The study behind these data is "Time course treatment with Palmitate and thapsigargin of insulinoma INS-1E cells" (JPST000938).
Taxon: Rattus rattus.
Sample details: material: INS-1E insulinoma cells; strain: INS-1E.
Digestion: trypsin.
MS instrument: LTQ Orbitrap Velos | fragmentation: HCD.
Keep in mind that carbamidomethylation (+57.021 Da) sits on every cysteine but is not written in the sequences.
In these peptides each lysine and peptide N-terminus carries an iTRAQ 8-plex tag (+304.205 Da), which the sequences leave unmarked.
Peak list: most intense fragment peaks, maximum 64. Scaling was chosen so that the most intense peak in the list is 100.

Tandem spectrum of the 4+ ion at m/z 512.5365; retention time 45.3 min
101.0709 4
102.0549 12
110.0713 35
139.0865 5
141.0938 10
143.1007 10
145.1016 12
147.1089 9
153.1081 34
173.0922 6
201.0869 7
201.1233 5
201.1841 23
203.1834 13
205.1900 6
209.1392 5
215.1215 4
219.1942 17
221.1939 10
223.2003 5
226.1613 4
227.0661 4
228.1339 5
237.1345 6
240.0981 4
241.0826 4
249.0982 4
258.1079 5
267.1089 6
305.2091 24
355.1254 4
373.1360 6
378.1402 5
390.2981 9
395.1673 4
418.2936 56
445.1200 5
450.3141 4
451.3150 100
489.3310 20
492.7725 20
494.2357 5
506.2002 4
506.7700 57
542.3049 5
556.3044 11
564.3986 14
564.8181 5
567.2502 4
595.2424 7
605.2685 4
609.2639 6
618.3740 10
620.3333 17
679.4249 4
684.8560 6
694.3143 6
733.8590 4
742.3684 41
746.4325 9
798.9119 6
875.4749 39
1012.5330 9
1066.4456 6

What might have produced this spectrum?
IAEQEHVQEDLK
Conf.: near certain
Lower-ranked matches: none

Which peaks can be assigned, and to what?
  101.0709 immonium Q
  102.0549 immonium E
  110.0713 immonium H
  173.0922 int AE-28
  201.0869 int AE
  209.1392 int HV-28
  226.1613 y(1)^2
  228.1339 int VQ
  237.1345 int HV
  240.0981 int EQ-18
  249.0982 int EH-18
  258.1079 int EQ
  267.1089 int EH
  305.2091 whole tag
  355.1254 int QED-18
  373.1360 int QED
  390.2981 a(1)
  395.1673 int QEH
  418.2936 b(1)
  451.3150 y(1)
  489.3310 b(2)
  494.2357 int QEHV
  506.7700 b(6)^2
  556.3044 b(7)^2
  564.3986 y(2)
  618.3740 b(3)
  620.3333 b(8)^2
  679.4249 y(3)
  684.8560 b(9)^2
  733.8590 b(10)-17^2
  742.3684 b(10)^2
  746.4325 b(4)
  798.9119 b(11)^2
  875.4749 b(5)
  1012.5330 b(6)